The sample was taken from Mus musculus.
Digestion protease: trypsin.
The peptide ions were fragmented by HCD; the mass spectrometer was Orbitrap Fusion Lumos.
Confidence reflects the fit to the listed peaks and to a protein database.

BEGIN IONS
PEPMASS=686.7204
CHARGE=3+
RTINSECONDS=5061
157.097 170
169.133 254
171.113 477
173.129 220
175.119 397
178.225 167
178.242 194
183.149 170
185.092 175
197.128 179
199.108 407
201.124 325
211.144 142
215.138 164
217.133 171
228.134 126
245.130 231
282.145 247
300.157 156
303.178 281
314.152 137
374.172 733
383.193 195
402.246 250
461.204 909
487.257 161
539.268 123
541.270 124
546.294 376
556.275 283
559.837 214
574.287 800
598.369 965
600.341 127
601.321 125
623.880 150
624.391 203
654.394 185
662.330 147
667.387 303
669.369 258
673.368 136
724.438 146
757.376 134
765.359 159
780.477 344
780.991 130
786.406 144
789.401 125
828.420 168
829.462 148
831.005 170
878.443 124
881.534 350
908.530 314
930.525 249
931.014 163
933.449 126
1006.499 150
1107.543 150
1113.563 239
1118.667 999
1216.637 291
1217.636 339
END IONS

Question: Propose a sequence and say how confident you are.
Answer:
  TPTTLSIKPLGAIS[Phospho]PVLNR, probability 99%

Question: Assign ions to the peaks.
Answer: y11-H3PO4 1118.667 | y5 598.369 | a2 171.113 | b2 199.108 | y1 175.119 | y17-H3PO4^2 881.534 | y7-H3PO4 780.477 | y11 M+1 1217.636 | internal-LS 201.124 | y9-H3PO4 908.530 | y6-H3PO4 667.387 | y11 1216.637 | internal-PV-CO 169.133 | y3 402.246 | y17^2 930.525 | b3-H2O 282.145 | internal-LS-CO 173.129 | y11-H3PO4^2 559.837 | y6^2 383.193 | internal-PV 197.128 | y16-H3PO4^2 831.005 | internal-PL-CO 183.149 | internal-TL 215.138 | y6 765.359 | b3 300.157 | y9 1006.499 | y12-H3PO4^2 623.880 | y15^2 829.462 | internal-PL 211.144 | internal-LN 228.134 | b6 601.321 | y7 878.443

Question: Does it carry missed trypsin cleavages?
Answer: The peptide contains none.

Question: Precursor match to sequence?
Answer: The calculated m/z equals 686.7168; accordingly, the error equals +5.2 ppm.